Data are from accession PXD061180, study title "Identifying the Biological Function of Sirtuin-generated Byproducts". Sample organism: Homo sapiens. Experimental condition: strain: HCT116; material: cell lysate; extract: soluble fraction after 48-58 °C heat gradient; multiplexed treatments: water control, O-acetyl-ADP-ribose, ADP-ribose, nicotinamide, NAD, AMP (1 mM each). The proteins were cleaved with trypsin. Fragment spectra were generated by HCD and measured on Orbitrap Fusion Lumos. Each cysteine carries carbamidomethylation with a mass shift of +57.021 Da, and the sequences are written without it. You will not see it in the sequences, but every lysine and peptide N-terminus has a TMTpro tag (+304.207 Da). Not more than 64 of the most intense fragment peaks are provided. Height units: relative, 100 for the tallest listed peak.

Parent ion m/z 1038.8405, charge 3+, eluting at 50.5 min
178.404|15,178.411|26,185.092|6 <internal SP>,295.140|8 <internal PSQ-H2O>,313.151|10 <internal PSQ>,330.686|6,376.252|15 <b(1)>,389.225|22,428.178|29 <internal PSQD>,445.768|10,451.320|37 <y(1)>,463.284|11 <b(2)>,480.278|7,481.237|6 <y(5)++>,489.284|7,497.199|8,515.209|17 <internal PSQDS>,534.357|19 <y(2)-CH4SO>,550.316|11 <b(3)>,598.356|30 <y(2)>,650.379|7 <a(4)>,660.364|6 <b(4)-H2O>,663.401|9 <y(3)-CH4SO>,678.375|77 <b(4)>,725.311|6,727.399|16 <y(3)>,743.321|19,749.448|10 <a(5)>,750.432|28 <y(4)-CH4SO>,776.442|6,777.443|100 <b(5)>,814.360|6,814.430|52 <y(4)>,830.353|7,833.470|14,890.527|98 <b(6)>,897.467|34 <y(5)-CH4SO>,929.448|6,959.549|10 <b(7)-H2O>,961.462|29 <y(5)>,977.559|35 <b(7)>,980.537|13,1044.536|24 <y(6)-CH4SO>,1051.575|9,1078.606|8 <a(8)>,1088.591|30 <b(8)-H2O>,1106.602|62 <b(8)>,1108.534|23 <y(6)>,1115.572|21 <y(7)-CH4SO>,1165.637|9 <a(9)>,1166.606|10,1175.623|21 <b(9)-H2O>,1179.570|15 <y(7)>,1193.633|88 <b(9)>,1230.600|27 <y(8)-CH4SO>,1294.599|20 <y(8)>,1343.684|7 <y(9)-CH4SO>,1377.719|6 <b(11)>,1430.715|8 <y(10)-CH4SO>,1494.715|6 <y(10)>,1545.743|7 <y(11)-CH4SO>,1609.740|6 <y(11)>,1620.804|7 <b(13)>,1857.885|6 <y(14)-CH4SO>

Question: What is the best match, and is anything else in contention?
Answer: ASSQVLSESPSQDSLDAFM(+15.99)SEM(+15.99)K - 99%